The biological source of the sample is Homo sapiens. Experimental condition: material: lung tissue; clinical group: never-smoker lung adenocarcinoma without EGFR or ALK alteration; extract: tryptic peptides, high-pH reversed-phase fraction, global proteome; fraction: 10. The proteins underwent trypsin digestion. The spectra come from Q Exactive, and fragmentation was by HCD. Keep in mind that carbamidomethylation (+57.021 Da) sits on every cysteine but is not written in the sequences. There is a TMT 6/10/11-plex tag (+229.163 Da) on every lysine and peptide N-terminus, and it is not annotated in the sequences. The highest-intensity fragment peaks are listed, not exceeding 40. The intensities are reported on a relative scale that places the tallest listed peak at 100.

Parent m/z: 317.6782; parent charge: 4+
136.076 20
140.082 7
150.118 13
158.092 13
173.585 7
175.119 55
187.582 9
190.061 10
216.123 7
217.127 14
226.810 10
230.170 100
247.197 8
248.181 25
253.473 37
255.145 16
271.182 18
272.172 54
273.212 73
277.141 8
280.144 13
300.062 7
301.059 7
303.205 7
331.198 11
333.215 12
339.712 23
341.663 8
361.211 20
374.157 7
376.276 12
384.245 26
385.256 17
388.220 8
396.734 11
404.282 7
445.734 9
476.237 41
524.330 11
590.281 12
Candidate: MDNHRIPR
Est. probability: 0.99
Other candidates: none
Mods: only the fixed ones | Elemental formula: C50[13C]4H91N18[15N]O14S | Precursor error: +1.5 ppm | Backbone bonds with an ion: 7 of 7 | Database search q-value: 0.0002 | Organism: Homo sapiens | Neutral mass: 1266.684 Da | Stretches of unproven order: none
Annotation: 158.09 is y1-NH3 | 175.12 is y1 | 226.81 is y5(3+) | 230.17 is intact tag | 255.15 is y2-NH3 | 271.18 is y4(2+) | 272.17 is y2 | 331.20 is y5-NH3(2+) | 333.22 is a1 | 339.71 is y5(2+) | 361.21 is b1 | 385.26 is y3 | 388.22 is y6-NH3(2+) | 396.73 is y6(2+) | 445.73 is y7-NH3(2+) | 476.24 is b2 | 524.33 is y4-NH3 | 590.28 is b3